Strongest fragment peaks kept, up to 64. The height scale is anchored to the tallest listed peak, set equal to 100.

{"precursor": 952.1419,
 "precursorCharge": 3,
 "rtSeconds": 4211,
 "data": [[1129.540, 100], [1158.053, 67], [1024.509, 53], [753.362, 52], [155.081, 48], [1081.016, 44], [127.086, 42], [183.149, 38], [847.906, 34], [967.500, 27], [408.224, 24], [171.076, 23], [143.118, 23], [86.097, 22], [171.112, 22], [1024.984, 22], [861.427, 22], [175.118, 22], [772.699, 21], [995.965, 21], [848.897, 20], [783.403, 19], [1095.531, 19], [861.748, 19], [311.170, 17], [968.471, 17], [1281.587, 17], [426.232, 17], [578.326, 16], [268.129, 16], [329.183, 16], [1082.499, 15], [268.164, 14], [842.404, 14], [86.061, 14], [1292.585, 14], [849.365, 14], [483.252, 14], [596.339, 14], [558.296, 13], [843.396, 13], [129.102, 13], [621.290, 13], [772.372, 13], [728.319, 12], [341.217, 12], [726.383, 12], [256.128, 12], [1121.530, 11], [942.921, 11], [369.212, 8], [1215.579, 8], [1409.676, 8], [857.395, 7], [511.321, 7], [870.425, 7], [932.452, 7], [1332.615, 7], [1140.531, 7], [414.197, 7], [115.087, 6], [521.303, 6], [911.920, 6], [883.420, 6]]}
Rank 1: GITGPIGPPGPAGAPGDKGETGPSGPAGPTGAR picked at isotope +3 (0.45); or GLTGPIGPPGPAGAPGDKGETGPSGPAGPTGAR picked at isotope +3 (0.45)
These differ only by I and L, which have the same mass.
Measured neutral mass: 2853.404 Da (M+3 peak)
Peaks accounted for for the first candidate:
imm(L/I): 86.097
a2: 143.118
b2: 171.112
y1: 175.118
int. TGP: 256.128
int. GPI: 268.164
b4-H2O: 311.170
b4: 329.183
int. ITGP: 369.212
b5-H2O: 408.224
b5: 426.232
b6-H2O: 521.303
y6: 558.296
b7-H2O: 578.326
b7: 596.339
y8: 726.383
y9: 783.403
y11: 967.500
y12: 1024.509

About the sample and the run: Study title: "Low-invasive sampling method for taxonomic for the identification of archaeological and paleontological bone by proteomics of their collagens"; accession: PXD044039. The sample: material: bone. The peptides result from digestion with trypsin. The mass spectrometer was Q Exactive Plus.